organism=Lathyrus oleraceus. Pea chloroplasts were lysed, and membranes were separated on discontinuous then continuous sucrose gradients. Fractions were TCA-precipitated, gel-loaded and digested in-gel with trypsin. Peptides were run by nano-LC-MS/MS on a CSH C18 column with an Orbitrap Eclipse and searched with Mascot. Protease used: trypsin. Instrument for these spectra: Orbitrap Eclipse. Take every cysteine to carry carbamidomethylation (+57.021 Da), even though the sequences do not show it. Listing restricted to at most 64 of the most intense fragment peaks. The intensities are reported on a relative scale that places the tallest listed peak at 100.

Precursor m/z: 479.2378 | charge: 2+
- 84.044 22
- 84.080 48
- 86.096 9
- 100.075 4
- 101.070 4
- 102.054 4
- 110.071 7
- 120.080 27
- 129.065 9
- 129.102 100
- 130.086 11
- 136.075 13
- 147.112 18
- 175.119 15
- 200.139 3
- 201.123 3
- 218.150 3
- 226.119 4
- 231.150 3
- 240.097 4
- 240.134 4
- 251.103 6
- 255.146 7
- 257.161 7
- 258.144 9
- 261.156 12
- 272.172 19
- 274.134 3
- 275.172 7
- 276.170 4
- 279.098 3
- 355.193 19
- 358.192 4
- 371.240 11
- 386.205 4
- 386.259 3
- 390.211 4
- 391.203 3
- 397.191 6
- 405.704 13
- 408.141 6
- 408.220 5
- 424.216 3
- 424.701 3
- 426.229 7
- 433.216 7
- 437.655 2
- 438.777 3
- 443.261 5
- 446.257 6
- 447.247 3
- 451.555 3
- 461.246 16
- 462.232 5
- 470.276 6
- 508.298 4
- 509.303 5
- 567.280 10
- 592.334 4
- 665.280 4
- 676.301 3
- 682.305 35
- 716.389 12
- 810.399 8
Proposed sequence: FKDYEQK
Certainty: 0.99
Chemical formula: C44H64N10O14
Bond coverage: 5 of 6
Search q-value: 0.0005
Taxon: Pisum sativum
Measured neutral mass: 956.461 Da
Annotated peaks: immonium E-H2O (84.044), immonium K-NH3 (84.080), immonium Q (101.070), immonium E (102.054), immonium F (120.080), y1-H2O (129.102), y1-NH3 (130.086), immonium Y (136.075), y1 (147.112), y2-H2O (257.161), y2-NH3 (258.144), y2 (275.172), b2 (276.170), y3-H2O (386.205), b3 (391.203), y6-NH3^2 (397.191), y6^2 (405.704), int. DYE (408.141), y4 (567.280), y5 (682.305), y6 (810.399)